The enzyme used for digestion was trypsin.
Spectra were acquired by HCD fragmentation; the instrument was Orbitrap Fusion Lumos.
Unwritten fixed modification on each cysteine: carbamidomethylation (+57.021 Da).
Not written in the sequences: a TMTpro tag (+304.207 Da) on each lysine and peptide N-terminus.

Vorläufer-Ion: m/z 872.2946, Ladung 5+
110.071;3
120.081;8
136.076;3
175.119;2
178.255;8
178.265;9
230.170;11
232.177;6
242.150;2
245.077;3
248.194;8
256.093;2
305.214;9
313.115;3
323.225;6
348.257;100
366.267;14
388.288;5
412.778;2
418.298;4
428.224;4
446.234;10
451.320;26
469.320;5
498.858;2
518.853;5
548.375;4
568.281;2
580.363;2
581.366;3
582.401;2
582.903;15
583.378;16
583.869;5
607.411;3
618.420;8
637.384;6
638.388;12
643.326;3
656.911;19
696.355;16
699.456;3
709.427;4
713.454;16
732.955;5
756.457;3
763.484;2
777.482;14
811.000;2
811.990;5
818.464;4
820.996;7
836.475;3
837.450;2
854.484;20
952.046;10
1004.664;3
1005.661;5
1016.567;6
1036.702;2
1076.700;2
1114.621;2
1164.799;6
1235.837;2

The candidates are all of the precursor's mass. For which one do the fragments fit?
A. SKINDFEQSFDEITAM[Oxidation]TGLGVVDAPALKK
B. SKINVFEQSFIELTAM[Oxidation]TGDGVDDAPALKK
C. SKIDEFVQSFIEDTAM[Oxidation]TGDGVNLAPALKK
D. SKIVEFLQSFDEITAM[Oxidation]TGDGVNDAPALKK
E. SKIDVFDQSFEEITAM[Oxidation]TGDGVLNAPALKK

D, SKIVEFLQSFDEITAM[Oxidation]TGDGVNDAPALKK. b and y ions that find a matching peak: 8 for A, 8 for B, 10 for C, 19 for D and 9 for E.

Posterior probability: 0.90
What each peak is: 451.320: y1+ | 656.911: b6++ | 713.454: b7++ | 583.378: b5++ | 582.903: y5++ | 777.482: b8++ | 952.046: b11++ | 305.214: whole tag | 120.081: immonium F | 618.420: y6++ | 820.996: b9++ | 1016.567: b12++ | 1164.799: y5+ | 732.955: y8++ | 469.320: b3++ | 518.853: b4++ | 811.990: b9-H2O++ | 498.858: y3++ | 412.778: b2++ | 1036.702: b4+ | 1114.621: b14-H2O++ | 1235.837: y6+ | 811.000: y10++